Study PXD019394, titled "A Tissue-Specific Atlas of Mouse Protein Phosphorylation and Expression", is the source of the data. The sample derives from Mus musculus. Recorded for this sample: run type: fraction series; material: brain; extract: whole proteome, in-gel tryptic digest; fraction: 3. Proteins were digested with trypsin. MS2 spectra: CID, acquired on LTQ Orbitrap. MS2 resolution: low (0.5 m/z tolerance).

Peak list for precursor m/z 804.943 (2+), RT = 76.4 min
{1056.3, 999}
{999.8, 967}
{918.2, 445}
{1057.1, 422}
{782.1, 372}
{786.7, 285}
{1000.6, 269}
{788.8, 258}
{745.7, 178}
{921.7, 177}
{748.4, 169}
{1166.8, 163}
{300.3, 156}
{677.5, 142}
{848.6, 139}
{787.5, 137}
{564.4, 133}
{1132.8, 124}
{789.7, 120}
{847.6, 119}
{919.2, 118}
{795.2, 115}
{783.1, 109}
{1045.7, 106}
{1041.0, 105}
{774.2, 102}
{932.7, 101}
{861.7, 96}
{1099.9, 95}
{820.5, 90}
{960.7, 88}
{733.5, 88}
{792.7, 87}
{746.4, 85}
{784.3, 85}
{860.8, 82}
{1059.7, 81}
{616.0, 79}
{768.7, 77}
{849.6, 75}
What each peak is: 748.4 -> y6; 677.5 -> y5; 564.4 -> y4; 847.6 -> y7; 1045.7 -> b10; 932.7 -> b9; 861.7 -> b8; 960.7 -> y8; 1059.7 -> y9
Proposed sequence: EVTGYVLVALNQFR
Probability correct: 90%
Mods: none; Molecular formula: C74H117N19O21; Explained intensity: 14%; Bond coverage: 6 of 13; Measured neutral mass: 1607.871 Da